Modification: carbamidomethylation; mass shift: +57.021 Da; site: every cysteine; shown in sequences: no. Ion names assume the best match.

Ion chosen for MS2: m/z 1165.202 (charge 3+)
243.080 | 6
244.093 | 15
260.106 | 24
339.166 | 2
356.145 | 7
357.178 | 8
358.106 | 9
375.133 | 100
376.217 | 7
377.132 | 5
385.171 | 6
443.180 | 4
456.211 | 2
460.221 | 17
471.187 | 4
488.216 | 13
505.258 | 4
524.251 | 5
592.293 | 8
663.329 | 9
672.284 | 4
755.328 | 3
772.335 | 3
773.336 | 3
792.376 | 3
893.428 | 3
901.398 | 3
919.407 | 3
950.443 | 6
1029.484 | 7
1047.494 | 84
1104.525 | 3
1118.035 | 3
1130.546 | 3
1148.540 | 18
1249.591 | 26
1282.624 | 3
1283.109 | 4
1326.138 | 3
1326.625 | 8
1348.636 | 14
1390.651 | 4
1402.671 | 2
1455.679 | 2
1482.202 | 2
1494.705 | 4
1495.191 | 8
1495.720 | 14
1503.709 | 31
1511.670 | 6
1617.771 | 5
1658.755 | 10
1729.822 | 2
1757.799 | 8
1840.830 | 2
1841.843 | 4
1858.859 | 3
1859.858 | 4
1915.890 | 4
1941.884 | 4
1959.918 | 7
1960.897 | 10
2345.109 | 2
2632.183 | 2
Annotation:
y3	376.217
y4	505.258
y5	592.293
y6	663.329
y7	792.376
y8	893.428
y9	950.443
y10	1047.494
y10^2	524.251
y11	1148.540
y12	1249.591
y13	1348.636
y14	1495.720
y17	1915.890
y19^2	1118.035
y22^2	1282.624
y23^2	1326.138
y24^2	1390.651
y26^2	1503.709
y28^2	1617.771
b2	260.106
b3	375.133
b4	488.216
b26^2	1495.191
y10-18	1029.484
y11-18	1130.546
y26-18^2	1494.705
b2-17	243.080
b3-17	358.106
b4-17	471.187
a4	460.221
internal QD	244.093
internal PEE	356.145
internal QDL	357.178
internal PGTE	385.171
internal PEES	443.180
internal PGTEA	456.211
Proposed sequence: MQDLPEESSLEYRQEYFVTTPGTEASETQK (prob. 0.99)
PTMs: none | Molecular formula: C150H229N37O57S | Matched intensity: 81% | Backbone bonds with an ion: 20 of 29 | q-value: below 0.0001 | Observed mass: 3492.584 Da

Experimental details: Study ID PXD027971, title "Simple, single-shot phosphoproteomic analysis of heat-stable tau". Species listed for the study: Macaca mulatta and Rattus norvegicus. Sample details: material: dorsolateral prefrontal cortex; time: 19.5 years of age; age group: aged, low tau phosphorylation; extract: heat-stable fraction, total lysate (unenriched). Protein digestion was performed with trypsin. MS/MS acquired on Q Exactive.